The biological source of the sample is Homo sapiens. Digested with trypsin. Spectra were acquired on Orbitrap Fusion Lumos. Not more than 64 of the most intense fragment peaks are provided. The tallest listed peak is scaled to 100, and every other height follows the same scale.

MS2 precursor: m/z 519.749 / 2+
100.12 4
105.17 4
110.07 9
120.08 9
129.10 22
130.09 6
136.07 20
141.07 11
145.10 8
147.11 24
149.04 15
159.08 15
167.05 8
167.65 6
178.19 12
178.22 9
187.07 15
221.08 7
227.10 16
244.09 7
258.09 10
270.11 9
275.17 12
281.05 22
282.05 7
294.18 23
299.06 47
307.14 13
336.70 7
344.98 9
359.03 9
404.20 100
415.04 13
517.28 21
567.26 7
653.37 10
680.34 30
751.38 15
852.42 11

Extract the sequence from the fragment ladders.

Taking the precursor at m/z 519.749 with its charge of 2+, we get a neutral mass of 1037.483 Da.

y series, C-terminal residue first, counted from water plus a proton (19.018):
y1 147.11: +128.09 = K
y2 307.14: +160.03 = C(+57.02)
y3 404.20: +97.06 = P
y4 517.28: +113.08 = L/I
y5 680.34: +163.06 = Y
y6 751.38: +71.04 = A
y7 852.42: +101.04 = T
Remainder from the last y ion to MH+: 186.07 = a gap that fits W, or A + D, or E + G (order open)

The steps fix [186.07]TAYLPC[Carbamidomethyl]K, where a mass stands for residues that they leave open. L is written for L/I.

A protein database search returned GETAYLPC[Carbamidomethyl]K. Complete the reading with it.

- GE: calculated 186.064, observed 186.07
Whole peptide: calculated 1037.485 Da, measured 1037.483.

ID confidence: confident
Interpreted peaks:
129.10 y_1-H2O
130.09 y_1-NH3
136.07 imm Y
147.11 y_1
159.08 a_2
187.07 b_2
258.09 int PC[Carbamidomethyl]
270.11 b_3-H2O
307.14 y_2
404.20 y_3
517.28 y_4
680.34 y_5
751.38 y_6
852.42 y_7